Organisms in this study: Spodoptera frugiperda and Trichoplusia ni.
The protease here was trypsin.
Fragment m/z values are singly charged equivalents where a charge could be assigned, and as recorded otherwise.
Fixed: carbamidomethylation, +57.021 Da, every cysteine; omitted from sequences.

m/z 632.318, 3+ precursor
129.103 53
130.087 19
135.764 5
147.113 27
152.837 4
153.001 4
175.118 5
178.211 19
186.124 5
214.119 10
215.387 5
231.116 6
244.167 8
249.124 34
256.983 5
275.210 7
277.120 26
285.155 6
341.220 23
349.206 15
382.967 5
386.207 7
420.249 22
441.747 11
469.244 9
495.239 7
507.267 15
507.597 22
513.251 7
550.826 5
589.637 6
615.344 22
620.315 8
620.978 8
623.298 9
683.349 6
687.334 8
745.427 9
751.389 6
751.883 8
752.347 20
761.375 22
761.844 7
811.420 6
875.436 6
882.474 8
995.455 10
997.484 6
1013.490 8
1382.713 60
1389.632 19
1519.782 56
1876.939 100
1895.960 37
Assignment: EFVHSQGLDHEQNVKK
Estimated probability: 90%
Modifications: none; Chemical formula: C82H127N25O27; Monoisotopic mass: 1893.9333 Da; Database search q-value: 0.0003; Neutral mass: 1893.932 Da
Ions assigned:
- 1382.713: y_12
- 1519.782: y_13
- 129.103: y_1-H2O
- 249.124: a_2
- 147.113: y_1
- 277.120: b_2
- 507.597: y_13+++ isotope
- 752.347: b_13-H2O++
- 1389.632: b_12-H2O
- 130.087: y_1-NH3
- 507.267: y_13+++
- 441.747: y_7++
- 745.427: y_6
- 751.883: y_13-NH3++
- 386.207: internal SQGL
- 495.239: b_4-H2O
- 513.251: b_4
- 275.210: y_2
- 751.389: y_13-H2O++
- 683.349: y_12-NH3++